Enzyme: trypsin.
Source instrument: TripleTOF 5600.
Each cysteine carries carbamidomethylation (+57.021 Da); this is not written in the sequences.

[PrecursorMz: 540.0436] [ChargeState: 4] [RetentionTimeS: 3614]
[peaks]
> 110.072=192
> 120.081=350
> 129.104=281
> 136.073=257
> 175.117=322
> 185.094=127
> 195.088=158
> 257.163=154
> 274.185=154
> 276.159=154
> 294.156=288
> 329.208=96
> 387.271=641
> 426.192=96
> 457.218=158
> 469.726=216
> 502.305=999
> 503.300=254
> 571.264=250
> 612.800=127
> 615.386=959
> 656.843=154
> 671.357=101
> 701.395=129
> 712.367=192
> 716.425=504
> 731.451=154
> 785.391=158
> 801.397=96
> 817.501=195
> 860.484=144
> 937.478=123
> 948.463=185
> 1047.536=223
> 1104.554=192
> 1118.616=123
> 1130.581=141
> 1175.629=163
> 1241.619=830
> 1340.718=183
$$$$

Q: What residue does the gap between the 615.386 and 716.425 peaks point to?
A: The difference is 101.039, which corresponds to threonine (T), residue mass 101.048.

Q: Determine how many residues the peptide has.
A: It has 19 residues.

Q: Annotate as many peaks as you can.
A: 175.117 = y1 +R | 274.185 = y2 +V | 387.271 = y3 +I | 502.305 = y4 +D | 615.386 = y5 +L | 716.425 = y6 +T | 195.088 = b2 +HG | 294.156 = b3 +V | 457.218 = b4 +Y | 571.264 = b5 +N | 469.726 = b8++ +PNR | 1241.619 = b11 +VFG | 257.163 = y2-NH3 | 612.800 = b11-NH3++ | 712.367 = b13-H2O++ | 671.357 = int(PNRVFG) | 110.072 = H immonium | 120.081 = F immonium | 136.073 = Y immonium

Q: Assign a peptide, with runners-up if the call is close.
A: HGVYNPNRVFGVTTLDIVR - 99%

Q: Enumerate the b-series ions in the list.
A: b2, b3, b4, b5, b8 and b11.

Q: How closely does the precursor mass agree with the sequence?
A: With a calculated m/z of 540.0445, the error comes to -1.7 ppm.

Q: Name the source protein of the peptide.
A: Malate dehydrogenase (A0A8C1MEA3), residues 162 to 180 (other genes whose proteins hold it: 16).

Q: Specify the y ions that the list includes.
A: y1, y2, y3, y4, y5 and y6.